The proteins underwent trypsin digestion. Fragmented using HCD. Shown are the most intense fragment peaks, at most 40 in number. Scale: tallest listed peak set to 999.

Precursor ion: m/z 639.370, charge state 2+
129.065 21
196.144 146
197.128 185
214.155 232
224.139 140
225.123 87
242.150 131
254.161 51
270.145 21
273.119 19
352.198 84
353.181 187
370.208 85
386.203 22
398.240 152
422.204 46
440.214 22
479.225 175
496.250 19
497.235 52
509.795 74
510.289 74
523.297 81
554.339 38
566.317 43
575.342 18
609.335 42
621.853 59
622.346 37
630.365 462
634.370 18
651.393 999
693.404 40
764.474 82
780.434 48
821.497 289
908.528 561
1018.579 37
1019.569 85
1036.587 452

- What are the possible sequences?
  #1 QLQSGLPRPPGK (confidence 99%)

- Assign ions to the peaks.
  398.240 y4; 554.339 y5; 651.393 y6; 764.474 y7; 821.497 y8; 908.528 y9; 1036.587 y10; 575.342 y11++; 242.150 b2; 370.208 b3; 566.317 b11++; 634.370 y6-NH3; 1018.579 y10-H2O; 1019.569 y10-NH3; 509.795 y10-H2O++; 510.289 y10-NH3++; 224.139 b2-H2O; 225.123 b2-NH3; 352.198 b3-H2O; 353.181 b3-NH3; 440.214 b4-NH3; 496.250 b5-H2O; 497.235 b5-NH3; 609.335 b6-H2O; 214.155 a2; 630.365 precursor-H2O++; 254.161 internal PR; 273.119 internal QSG; 386.203 internal LQSG

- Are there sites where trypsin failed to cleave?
  It has none.

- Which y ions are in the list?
  y4, y5, y6, y7, y8, y9, y10 and y11.

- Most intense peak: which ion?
  mz=651.393; ion=y6; description=the last 6 residues (PRPPGK), charge 1+

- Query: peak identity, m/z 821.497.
  The ion y8 gives the peak at m/z 821.497; it corresponds to the last 8 residues (GLPRPPGK), charge 1+.